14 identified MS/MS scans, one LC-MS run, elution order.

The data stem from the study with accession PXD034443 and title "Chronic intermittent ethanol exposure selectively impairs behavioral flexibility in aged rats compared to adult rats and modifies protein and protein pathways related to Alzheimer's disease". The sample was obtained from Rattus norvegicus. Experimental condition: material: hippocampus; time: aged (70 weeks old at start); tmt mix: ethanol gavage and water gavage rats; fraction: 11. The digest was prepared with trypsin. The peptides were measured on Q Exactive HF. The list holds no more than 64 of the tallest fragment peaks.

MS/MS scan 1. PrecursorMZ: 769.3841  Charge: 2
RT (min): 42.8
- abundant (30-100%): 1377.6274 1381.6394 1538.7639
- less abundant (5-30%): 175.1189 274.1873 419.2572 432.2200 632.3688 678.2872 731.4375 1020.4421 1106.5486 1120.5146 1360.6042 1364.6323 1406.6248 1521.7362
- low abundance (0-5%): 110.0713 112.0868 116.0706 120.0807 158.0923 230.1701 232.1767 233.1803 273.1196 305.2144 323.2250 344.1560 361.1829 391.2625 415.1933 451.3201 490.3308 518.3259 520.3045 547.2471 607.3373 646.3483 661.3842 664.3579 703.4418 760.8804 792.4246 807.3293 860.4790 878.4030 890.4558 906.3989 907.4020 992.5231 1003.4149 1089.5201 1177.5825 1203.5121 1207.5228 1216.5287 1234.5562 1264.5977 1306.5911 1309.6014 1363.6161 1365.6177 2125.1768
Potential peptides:
1. [+304.2071]-NVNVEMDAADR - 99%
Peaks accounted for:
m/z 175.1189: y1
m/z 361.1829: y3
m/z 432.2200: y4
m/z 547.2471: y5
m/z 678.2872: y6
m/z 807.3293: y7
m/z 906.3989: y8
m/z 1020.4421: y9
m/z 419.2572: b1
m/z 518.3259: b2
m/z 632.3688: b3
m/z 731.4375: b4
m/z 860.4790: b5
m/z 1106.5486: b7
m/z 1177.5825: b8
m/z 158.0923: y1-NH3
m/z 273.1196: y2-NH3
m/z 344.1560: y3-NH3
m/z 415.1933: y4-NH3
m/z 1003.4149: y9-NH3
m/z 1089.5201: b7-NH3
m/z 391.2625: a1
m/z 490.3308: a2
m/z 703.4418: a4
m/z 112.0868: immonium R-NH3
m/z 305.2144: tag ion

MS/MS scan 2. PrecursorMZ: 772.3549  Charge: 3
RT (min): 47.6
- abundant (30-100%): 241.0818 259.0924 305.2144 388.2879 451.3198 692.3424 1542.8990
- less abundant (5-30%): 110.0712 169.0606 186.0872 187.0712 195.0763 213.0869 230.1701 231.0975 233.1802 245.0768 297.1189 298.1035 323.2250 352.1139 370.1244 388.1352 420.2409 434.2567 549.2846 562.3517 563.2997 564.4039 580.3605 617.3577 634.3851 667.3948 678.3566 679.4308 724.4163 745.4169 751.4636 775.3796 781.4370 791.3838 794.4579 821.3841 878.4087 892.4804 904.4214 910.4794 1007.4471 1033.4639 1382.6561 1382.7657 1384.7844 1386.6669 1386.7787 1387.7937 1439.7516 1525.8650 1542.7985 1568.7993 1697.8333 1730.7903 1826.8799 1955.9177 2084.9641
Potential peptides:
1. [+304.2071]-DEPEEEEDDEDDLK[+304.2071] - 99%
Peaks accounted for:
m/z 451.3198: y1
m/z 564.4039: y2
m/z 679.4308: y3
m/z 794.4579: y4
m/z 420.2409: b1
m/z 549.2846: b2
m/z 775.3796: b4
m/z 904.4214: b5
m/z 1033.4639: b6
m/z 305.2144: tag ion

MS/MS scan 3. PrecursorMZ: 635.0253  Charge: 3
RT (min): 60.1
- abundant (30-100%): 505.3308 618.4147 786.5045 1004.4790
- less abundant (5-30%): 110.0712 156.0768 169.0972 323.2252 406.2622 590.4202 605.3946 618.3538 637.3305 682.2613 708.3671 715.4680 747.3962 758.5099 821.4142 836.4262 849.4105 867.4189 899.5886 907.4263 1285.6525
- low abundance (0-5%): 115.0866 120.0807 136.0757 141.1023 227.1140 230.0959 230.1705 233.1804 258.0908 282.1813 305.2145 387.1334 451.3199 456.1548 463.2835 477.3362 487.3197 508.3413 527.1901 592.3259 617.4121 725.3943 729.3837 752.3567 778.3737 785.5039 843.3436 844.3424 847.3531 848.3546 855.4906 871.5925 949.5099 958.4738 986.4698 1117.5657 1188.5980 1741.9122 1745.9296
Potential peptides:
1. [+304.2071]-TC[+57.0215]AAQLVSYPGK[+304.2071] - 90%
Peaks accounted for:
m/z 451.3199: y1
m/z 508.3413: y2
m/z 605.3946: y3
m/z 855.4906: y5
m/z 406.2622: b1
m/z 637.3305: b3
m/z 708.3671: b4
m/z 836.4262: b5
m/z 949.5099: b6
m/z 136.0757: immonium Y
m/z 305.2145: tag ion

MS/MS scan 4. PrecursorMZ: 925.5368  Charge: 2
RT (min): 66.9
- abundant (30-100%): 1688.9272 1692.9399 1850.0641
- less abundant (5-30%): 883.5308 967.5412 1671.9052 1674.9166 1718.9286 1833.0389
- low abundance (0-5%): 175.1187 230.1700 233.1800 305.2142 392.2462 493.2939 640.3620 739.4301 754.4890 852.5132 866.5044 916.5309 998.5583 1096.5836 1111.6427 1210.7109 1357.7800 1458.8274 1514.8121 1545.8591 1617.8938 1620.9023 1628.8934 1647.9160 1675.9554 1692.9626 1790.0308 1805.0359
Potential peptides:
1. [+304.2071]-STFVLDEFK[+304.2071]R - 99%
Peaks accounted for:
m/z 175.1187: y1
m/z 754.4890: y3
m/z 883.5308: y4
m/z 998.5583: y5
m/z 1111.6427: y6
m/z 1210.7109: y7
m/z 1357.7800: y8
m/z 1458.8274: y9
m/z 392.2462: b1
m/z 493.2939: b2
m/z 640.3620: b3
m/z 739.4301: b4
m/z 852.5132: b5
m/z 967.5412: b6
m/z 1096.5836: b7
m/z 1675.9554: b9
m/z 866.5044: y4-NH3
m/z 916.5309: p-H2O++
m/z 1850.0641: p
m/z 305.2142: tag ion

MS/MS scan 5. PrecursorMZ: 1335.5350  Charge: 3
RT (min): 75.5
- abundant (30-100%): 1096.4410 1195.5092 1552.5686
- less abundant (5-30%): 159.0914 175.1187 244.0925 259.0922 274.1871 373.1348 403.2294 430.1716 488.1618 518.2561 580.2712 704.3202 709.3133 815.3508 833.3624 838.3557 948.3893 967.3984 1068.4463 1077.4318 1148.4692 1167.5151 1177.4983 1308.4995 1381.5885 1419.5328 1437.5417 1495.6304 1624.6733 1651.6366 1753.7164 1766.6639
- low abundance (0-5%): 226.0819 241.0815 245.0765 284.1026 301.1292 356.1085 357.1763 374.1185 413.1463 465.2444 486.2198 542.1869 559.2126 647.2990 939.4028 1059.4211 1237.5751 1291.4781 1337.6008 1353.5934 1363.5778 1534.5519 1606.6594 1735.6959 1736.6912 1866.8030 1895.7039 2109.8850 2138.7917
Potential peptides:
1. [+304.2071]-C[+57.0215]DEEEEVWNEEINEEDVDEC[+57.0215]AEDEGEDEVR - 99%
Peaks accounted for:
m/z 175.1187: y1
m/z 274.1871: y2
m/z 403.2294: y3
m/z 518.2561: y4
m/z 647.2990: y5
m/z 704.3202: y6
m/z 833.3624: y7
m/z 948.3893: y8
m/z 1077.4318: y9
m/z 1148.4692: y10
m/z 1308.4995: y11
m/z 1437.5417: y12
m/z 1552.5686: y13
m/z 1651.6366: y14
m/z 1766.6639: y15
m/z 1895.7039: y16
m/z 2138.7917: y18
m/z 465.2444: b1
m/z 580.2712: b2
m/z 709.3133: b3
m/z 838.3557: b4
m/z 967.3984: b5
m/z 1096.4410: b6
m/z 1195.5092: b7
m/z 1381.5885: b8
m/z 1495.6304: b9
m/z 1624.6733: b10
m/z 1753.7164: b11
m/z 1866.8030: b12
m/z 2109.8850: b14
m/z 815.3508: y7-H2O
m/z 1059.4211: y9-H2O
m/z 1291.4781: y11-NH3
m/z 1419.5328: y12-H2O
m/z 1534.5519: y13-H2O
m/z 1177.4983: b7-H2O
m/z 1363.5778: b8-H2O
m/z 1606.6594: b10-H2O
m/z 1735.6959: b11-H2O
m/z 1736.6912: b11-NH3
m/z 939.4028: a5
m/z 1068.4463: a6
m/z 1167.5151: a7
m/z 1353.5934: a8
m/z 226.0819: internal-NE-H2O
m/z 241.0815: internal-EE-H2O
m/z 244.0925: internal-NE
m/z 245.0765: internal-DE
m/z 259.0922: internal-EE
m/z 301.1292: internal-WN
m/z 356.1085: internal-DEE-H2O
m/z 357.1763: internal-EIN
m/z 373.1348: internal-NEE
m/z 374.1185: internal-DEE
m/z 430.1716: internal-WNE
m/z 486.2198: internal-NEEI
m/z 488.1618: internal-NEED
m/z 559.2126: internal-WNEE
m/z 159.0914: immonium W

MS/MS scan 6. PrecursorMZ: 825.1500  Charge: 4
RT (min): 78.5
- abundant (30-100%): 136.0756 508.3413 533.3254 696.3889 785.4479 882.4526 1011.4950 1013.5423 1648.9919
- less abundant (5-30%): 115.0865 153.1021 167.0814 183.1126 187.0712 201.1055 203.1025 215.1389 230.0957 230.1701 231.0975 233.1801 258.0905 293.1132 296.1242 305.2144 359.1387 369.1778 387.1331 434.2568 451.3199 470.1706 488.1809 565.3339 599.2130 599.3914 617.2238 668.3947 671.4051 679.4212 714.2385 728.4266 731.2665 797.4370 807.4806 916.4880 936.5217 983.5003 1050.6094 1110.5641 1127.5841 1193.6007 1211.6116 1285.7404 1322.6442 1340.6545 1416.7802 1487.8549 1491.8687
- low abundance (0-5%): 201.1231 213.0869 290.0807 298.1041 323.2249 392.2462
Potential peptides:
1. [+304.2071]-EVYEGEVTELTPC[+57.0215]ETENPMGGYGK[+304.2071] - 99%
Peaks accounted for:
m/z 451.3199: y1
m/z 508.3413: y2
m/z 671.4051: y3
m/z 728.4266: y4
m/z 785.4479: y5
m/z 916.4880: y6
m/z 1013.5423: y7
m/z 1127.5841: y8
m/z 434.2568: b1
m/z 533.3254: b2
m/z 696.3889: b3
m/z 882.4526: b5
m/z 1011.4950: b6
m/z 1110.5641: b7
m/z 1211.6116: b8
m/z 1340.6545: b9
m/z 1193.6007: b8-H2O
m/z 1322.6442: b9-H2O
m/z 668.3947: a3
m/z 983.5003: a6
m/z 183.1126: internal-VT-H2O
m/z 187.0712: internal-EG
m/z 201.1231: internal-VT
m/z 203.1025: internal-TE-CO
m/z 213.0869: internal-TE-H2O
m/z 215.1389: internal-LT
m/z 230.0957: internal-PC[+57.0215]-CO
m/z 231.0975: internal-TE
m/z 258.0905: internal-PC[+57.0215]
m/z 290.0807: internal-C[+57.0215]E
m/z 293.1132: internal-YE
m/z 359.1387: internal-TPC[+57.0215]
m/z 387.1331: internal-PC[+57.0215]E
m/z 488.1809: internal-TPC[+57.0215]E
m/z 617.2238: internal-PC[+57.0215]ETE
m/z 731.2665: internal-PC[+57.0215]ETEN
m/z 136.0756: immonium Y
m/z 305.2144: tag ion

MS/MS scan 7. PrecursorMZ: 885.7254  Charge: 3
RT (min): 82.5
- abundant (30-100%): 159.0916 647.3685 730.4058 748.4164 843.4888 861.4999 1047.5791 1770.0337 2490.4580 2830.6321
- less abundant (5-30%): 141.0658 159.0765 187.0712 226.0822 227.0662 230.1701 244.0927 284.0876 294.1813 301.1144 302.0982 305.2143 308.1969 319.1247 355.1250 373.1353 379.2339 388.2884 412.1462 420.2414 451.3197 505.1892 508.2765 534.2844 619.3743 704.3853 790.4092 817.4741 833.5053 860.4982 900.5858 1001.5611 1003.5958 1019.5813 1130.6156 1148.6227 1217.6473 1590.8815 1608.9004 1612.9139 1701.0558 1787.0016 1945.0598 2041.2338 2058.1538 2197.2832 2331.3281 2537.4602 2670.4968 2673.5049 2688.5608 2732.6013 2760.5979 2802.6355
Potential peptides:
1. [+304.2071]-DNLTLWTSENQGDEGDAGEGEN - 90%
Peaks accounted for:
m/z 319.1247: y3
m/z 505.1892: y5
m/z 420.2414: b1
m/z 534.2844: b2
m/z 647.3685: b3
m/z 748.4164: b4
m/z 861.4999: b5
m/z 1047.5791: b6
m/z 1148.6227: b7
m/z 244.0927: y2-H2O
m/z 301.1144: y3-H2O
m/z 302.0982: y3-NH3
m/z 730.4058: b4-H2O
m/z 843.4888: b5-H2O
m/z 1130.6156: b7-H2O
m/z 1217.6473: b8-H2O
m/z 619.3743: a3
m/z 833.5053: a5
m/z 1019.5813: a6
m/z 159.0765: internal-EG-CO
m/z 187.0712: internal-EG
m/z 373.1353: internal-EGDA
m/z 159.0916: immonium W
m/z 305.2143: tag ion

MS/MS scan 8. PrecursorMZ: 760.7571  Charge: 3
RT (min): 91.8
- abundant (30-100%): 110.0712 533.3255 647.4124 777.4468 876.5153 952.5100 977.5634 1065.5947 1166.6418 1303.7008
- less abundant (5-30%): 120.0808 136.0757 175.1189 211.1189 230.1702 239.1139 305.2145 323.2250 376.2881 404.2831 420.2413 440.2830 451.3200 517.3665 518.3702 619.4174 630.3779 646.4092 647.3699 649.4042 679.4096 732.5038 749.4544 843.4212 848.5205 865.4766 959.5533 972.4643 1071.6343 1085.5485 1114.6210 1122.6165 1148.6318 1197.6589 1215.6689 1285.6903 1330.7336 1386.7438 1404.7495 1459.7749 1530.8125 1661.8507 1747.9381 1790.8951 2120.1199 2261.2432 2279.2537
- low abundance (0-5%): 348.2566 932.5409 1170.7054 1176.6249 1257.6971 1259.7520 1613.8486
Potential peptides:
1. [+304.2071]-DLPFVTHTLSSEFTILR - 99%
Peaks accounted for:
m/z 175.1189: y1
m/z 649.4042: y5
m/z 865.4766: y7
m/z 952.5100: y8
m/z 1065.5947: y9
m/z 1166.6418: y10
m/z 1303.7008: y11
m/z 1404.7495: y12
m/z 1747.9381: y15
m/z 420.2413: b1
m/z 533.3255: b2
m/z 630.3779: b3
m/z 777.4468: b4
m/z 876.5153: b5
m/z 977.5634: b6
m/z 1114.6210: b7
m/z 1215.6689: b8
m/z 1148.6318: y10-H2O
m/z 1285.6903: y11-H2O
m/z 1386.7438: y12-H2O
m/z 959.5533: b6-H2O
m/z 1197.6589: b8-H2O
m/z 1613.8486: b12-H2O
m/z 749.4544: a4
m/z 848.5205: a5
m/z 211.1189: internal-TH-CO
m/z 239.1139: internal-TH
m/z 110.0712: immonium H
m/z 120.0808: immonium F
m/z 305.2145: tag ion

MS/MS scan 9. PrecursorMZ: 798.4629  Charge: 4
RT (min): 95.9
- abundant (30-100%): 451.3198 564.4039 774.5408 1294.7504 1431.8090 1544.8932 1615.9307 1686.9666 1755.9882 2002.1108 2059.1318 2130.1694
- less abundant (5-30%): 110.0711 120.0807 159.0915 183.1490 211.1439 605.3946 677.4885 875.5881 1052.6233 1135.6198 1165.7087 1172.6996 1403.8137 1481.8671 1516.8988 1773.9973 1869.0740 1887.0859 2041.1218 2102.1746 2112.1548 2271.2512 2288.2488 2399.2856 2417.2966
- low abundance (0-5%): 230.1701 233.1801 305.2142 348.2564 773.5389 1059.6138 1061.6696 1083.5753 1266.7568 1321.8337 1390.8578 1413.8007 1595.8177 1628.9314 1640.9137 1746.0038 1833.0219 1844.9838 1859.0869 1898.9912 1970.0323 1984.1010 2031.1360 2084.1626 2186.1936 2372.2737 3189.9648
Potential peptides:
1. [+304.2071]-AK[+304.2071]EDLEHLAASLDGAWTPLLK[+304.2071] - 99%
Peaks accounted for:
m/z 451.3198: y1
m/z 564.4039: y2
m/z 677.4885: y3
m/z 774.5408: y4
m/z 875.5881: y5
m/z 1061.6696: y6
m/z 1052.6233: b4
m/z 1165.7087: b5
m/z 1294.7504: b6
m/z 1431.8090: b7
m/z 1544.8932: b8
m/z 1615.9307: b9
m/z 1686.9666: b10
m/z 1773.9973: b11
m/z 1887.0859: b12
m/z 2002.1108: b13
m/z 2059.1318: b14
m/z 2130.1694: b15
m/z 2417.2966: b17
m/z 1172.6996: y8-NH3
m/z 1628.9314: y13-H2O
m/z 1413.8007: b7-H2O
m/z 1755.9882: b11-H2O
m/z 1869.0740: b12-H2O
m/z 1984.1010: b13-H2O
m/z 2041.1218: b14-H2O
m/z 2112.1548: b15-H2O
m/z 2399.2856: b17-H2O
m/z 348.2564: a1
m/z 1266.7568: a6
m/z 1403.8137: a7
m/z 1516.8988: a8
m/z 1746.0038: a11
m/z 1859.0869: a12
m/z 2031.1360: a14
m/z 2102.1746: a15
m/z 183.1490: internal-PL-CO
m/z 211.1439: internal-PL
m/z 110.0711: immonium H
m/z 159.0915: immonium W
m/z 305.2142: tag ion

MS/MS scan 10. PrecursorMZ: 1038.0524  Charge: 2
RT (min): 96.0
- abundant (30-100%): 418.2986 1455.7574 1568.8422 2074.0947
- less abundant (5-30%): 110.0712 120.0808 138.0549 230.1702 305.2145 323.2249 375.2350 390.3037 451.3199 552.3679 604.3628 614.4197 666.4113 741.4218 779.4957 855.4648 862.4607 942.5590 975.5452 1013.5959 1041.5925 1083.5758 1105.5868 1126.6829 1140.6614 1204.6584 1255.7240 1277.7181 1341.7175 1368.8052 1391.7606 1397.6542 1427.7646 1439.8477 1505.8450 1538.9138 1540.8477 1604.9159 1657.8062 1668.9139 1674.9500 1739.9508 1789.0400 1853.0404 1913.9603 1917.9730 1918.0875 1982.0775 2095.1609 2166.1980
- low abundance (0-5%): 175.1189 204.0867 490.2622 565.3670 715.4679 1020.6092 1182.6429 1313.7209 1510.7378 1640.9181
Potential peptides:
1. [+304.2071]-LFIGGLSFETTDDSLR - 90%
Peaks accounted for:
m/z 175.1189: y1
m/z 375.2350: y3
m/z 490.2622: y4
m/z 1397.6542: y13
m/z 1510.7378: y14
m/z 1657.8062: y15
m/z 418.2986: b1
m/z 565.3670: b2
m/z 390.3037: a1
m/z 120.0808: immonium F
m/z 305.2145: tag ion

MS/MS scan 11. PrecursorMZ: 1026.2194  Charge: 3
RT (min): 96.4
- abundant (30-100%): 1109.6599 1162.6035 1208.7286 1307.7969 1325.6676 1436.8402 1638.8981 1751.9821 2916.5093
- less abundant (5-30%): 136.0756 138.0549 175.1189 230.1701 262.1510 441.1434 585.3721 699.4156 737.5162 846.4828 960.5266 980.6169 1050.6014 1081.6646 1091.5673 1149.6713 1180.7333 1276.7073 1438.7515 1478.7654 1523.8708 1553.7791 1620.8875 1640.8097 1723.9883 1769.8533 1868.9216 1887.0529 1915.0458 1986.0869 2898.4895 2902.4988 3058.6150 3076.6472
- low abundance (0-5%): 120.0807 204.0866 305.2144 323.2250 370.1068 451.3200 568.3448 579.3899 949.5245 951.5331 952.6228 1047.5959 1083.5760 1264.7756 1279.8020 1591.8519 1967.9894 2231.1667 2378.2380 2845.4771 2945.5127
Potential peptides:
1. [+304.2071]-K[+304.2071]GWEVVESDLYAMNFNPLISR - 99%
Peaks accounted for:
m/z 175.1189: y1
m/z 262.1510: y2
m/z 585.3721: y5
m/z 699.4156: y6
m/z 846.4828: y7
m/z 960.5266: y8
m/z 1091.5673: y9
m/z 1162.6035: y10
m/z 1325.6676: y11
m/z 1438.7515: y12
m/z 1553.7791: y13
m/z 1640.8097: y14
m/z 1769.8533: y15
m/z 1868.9216: y16
m/z 1967.9894: y17
m/z 737.5162: b1
m/z 980.6169: b3
m/z 1109.6599: b4
m/z 1208.7286: b5
m/z 1307.7969: b6
m/z 1436.8402: b7
m/z 1523.8708: b8
m/z 1638.8981: b9
m/z 1751.9821: b10
m/z 1915.0458: b11
m/z 1986.0869: b12
m/z 2231.1667: b14
m/z 2378.2380: b15
m/z 568.3448: y5-NH3
m/z 1620.8875: b9-H2O
m/z 952.6228: a3
m/z 1081.6646: a4
m/z 1180.7333: a5
m/z 1279.8020: a6
m/z 1723.9883: a10
m/z 1887.0529: a11
m/z 3076.6472: p
m/z 120.0807: immonium F
m/z 136.0756: immonium Y
m/z 305.2144: tag ion

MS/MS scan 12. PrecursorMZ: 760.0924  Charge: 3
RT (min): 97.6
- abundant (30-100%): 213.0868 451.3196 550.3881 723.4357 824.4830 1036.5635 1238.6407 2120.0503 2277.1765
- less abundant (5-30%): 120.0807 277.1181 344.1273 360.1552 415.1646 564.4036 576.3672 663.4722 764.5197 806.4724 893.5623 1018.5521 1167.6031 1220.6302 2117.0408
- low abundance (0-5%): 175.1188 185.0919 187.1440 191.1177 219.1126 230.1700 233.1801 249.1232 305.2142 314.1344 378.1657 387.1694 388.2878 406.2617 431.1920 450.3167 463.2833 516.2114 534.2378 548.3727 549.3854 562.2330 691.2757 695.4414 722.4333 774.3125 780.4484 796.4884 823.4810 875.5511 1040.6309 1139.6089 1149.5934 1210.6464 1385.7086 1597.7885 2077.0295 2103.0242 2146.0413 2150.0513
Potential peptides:
1. [+304.2071]-TGLFTPDMAFETIVK[+304.2071] - 99%
Peaks accounted for:
m/z 451.3196: y1
m/z 550.3881: y2
m/z 663.4722: y3
m/z 764.5197: y4
m/z 893.5623: y5
m/z 1040.6309: y6
m/z 406.2617: b1
m/z 463.2833: b2
m/z 576.3672: b3
m/z 723.4357: b4
m/z 824.4830: b5
m/z 1036.5635: b7
m/z 1167.6031: b8
m/z 1238.6407: b9
m/z 1385.7086: b10
m/z 875.5511: y5-H2O
m/z 806.4724: b5-H2O
m/z 1018.5521: b7-H2O
m/z 1149.5934: b8-H2O
m/z 1220.6302: b9-H2O
m/z 1597.7885: b12-H2O
m/z 548.3727: a3
m/z 695.4414: a4
m/z 796.4884: a5
m/z 1139.6089: a8
m/z 1210.6464: a9
m/z 185.0919: internal-PD-CO
m/z 191.1177: internal-AF-CO
m/z 213.0868: internal-PD
m/z 219.1126: internal-AF
m/z 249.1232: internal-FT
m/z 277.1181: internal-FE
m/z 314.1344: internal-TPD
m/z 344.1273: internal-PDM
m/z 360.1552: internal-FET-H2O
m/z 378.1657: internal-FET
m/z 415.1646: internal-PDMA
m/z 562.2330: internal-PDMAF
m/z 691.2757: internal-PDMAFE
m/z 120.0807: immonium F
m/z 305.2142: tag ion

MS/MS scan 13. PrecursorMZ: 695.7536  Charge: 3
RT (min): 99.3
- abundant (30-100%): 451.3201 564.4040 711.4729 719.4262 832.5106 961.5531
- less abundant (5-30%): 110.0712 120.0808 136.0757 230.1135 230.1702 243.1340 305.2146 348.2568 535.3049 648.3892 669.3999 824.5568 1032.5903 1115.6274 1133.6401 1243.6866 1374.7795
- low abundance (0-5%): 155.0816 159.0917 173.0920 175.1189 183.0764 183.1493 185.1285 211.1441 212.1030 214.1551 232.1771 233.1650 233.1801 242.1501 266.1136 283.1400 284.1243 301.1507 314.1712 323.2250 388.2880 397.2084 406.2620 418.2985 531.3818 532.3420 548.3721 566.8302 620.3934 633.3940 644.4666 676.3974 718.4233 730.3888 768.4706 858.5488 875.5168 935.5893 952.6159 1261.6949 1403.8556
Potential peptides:
1. [+304.2071]-TEIALEATQLFLK[+304.2071] - 99%
Peaks accounted for:
m/z 451.3201: y1
m/z 564.4040: y2
m/z 711.4729: y3
m/z 824.5568: y4
m/z 952.6159: y5
m/z 406.2620: b1
m/z 535.3049: b2
m/z 648.3892: b3
m/z 719.4262: b4
m/z 832.5106: b5
m/z 961.5531: b6
m/z 1032.5903: b7
m/z 1133.6401: b8
m/z 1261.6949: b9
m/z 1374.7795: b10
m/z 935.5893: y5-NH3
m/z 1115.6274: b8-H2O
m/z 1243.6866: b9-H2O
m/z 620.3934: a3
m/z 155.0816: internal-AT-H2O
m/z 173.0920: internal-AT
m/z 185.1285: internal-IA
m/z 212.1030: internal-TQ-H2O
m/z 214.1551: internal-QL-CO
m/z 230.1135: internal-TQ
m/z 242.1501: internal-QL
m/z 243.1340: internal-EI
m/z 283.1400: internal-ATQ-H2O
m/z 301.1507: internal-ATQ
m/z 314.1712: internal-EIA
m/z 120.0808: immonium F
m/z 305.2146: tag ion

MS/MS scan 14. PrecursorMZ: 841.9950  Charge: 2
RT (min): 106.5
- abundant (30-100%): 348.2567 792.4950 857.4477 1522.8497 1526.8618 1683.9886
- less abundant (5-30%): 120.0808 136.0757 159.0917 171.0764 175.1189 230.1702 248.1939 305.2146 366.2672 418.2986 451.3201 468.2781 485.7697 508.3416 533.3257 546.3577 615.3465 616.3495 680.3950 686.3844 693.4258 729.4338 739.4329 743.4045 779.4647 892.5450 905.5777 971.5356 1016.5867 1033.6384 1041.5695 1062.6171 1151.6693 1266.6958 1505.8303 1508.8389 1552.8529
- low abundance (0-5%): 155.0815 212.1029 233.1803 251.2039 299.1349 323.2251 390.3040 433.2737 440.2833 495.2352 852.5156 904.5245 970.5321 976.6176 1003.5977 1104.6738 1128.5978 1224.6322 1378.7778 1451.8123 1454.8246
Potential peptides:
1. [+304.2071]-LDFVLTSLMALR - 90%
Peaks accounted for:
m/z 175.1189: y1
m/z 904.5245: y8
m/z 1003.5977: y9
m/z 418.2986: b1
m/z 533.3257: b2
m/z 680.3950: b3
m/z 779.4647: b4
m/z 892.5450: b5
m/z 1062.6171: b7-H2O
m/z 390.3040: a1
m/z 120.0808: immonium F
m/z 305.2146: tag ion